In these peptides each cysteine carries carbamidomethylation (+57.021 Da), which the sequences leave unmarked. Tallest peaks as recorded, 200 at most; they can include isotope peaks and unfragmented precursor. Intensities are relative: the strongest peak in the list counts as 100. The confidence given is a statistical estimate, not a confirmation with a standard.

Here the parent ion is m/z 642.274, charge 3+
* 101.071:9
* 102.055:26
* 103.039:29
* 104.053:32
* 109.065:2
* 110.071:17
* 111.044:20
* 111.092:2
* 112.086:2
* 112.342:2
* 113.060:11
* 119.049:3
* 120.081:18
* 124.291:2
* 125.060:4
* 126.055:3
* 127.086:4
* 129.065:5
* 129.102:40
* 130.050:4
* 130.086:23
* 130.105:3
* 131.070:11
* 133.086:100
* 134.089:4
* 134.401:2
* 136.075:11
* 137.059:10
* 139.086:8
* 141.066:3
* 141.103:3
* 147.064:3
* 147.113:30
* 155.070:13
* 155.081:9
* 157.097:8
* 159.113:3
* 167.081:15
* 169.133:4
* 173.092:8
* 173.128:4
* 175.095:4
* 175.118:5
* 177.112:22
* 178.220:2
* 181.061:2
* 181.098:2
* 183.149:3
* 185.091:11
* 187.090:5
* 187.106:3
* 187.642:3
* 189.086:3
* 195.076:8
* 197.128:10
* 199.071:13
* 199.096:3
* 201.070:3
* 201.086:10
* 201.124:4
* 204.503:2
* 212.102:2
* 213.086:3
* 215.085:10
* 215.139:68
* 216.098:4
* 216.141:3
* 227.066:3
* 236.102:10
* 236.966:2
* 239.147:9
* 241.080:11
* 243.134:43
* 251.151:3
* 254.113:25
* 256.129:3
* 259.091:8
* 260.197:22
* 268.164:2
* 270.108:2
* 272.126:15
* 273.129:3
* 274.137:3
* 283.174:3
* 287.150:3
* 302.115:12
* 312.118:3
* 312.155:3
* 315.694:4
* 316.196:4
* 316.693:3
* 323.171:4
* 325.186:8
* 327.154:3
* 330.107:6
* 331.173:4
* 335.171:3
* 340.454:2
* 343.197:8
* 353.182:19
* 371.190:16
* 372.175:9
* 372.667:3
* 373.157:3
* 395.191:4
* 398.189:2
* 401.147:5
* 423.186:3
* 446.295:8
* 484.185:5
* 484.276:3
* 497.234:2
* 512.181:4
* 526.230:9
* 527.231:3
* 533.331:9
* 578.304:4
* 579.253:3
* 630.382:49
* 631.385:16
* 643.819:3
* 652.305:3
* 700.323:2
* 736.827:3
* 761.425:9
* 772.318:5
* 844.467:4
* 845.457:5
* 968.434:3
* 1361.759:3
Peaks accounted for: immonium E at 102.055 | immonium M at 104.053 | y1-H2O at 129.102 | y1-NH3 at 130.086 | y1-H2O iso1 at 130.105 | y1 at 147.113 | a2 at 215.139 | a2 iso1 at 216.141 | b2 at 243.134 | internal PSS-H2O at 254.113 | internal SSV-H2O at 256.129 | y2 at 260.197 | internal PSS at 272.126 | internal PSS iso1 at 273.129 | internal SSV at 274.137 | y6^2 at 315.694 | internal PSSV at 371.190 | b3 at 372.175 | y4 at 446.295 | internal PSSVL at 484.276 | y5 at 533.331 | y6 at 630.382 | y6 iso1 at 631.385 | y7 at 761.425 | b7-H3PO4 at 772.318 | y8-H3PO4 at 844.467
Candidates, best first: {"LEEAMS(+79.97)ELT(+79.97)MPSSVLK": "99%"}
Modified residues: phosphorylation on S6 and phosphorylation on T9; Explained intensity: 40%; Bonds covered: 8 of 15; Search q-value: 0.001; Source protein: Tetratricopeptide repeat protein 7A (TTC7A, Q9ULT0); Location: 685-700; Species: Homo sapiens; Precursor neutral mass: 1923.800 Da; Order not shown by the fragments: L1-E2, A4-T9, S13-V14

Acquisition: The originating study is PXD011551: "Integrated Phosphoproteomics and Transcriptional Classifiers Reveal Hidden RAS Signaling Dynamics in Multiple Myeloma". This one is from Homo sapiens. Experimental condition: health: multiple myeloma; strain: MM.1S; extract: phosphopeptide enrichment (Fe3+-IMAC). Digested with trypsin. Acquired on Q Exactive Plus with HCD.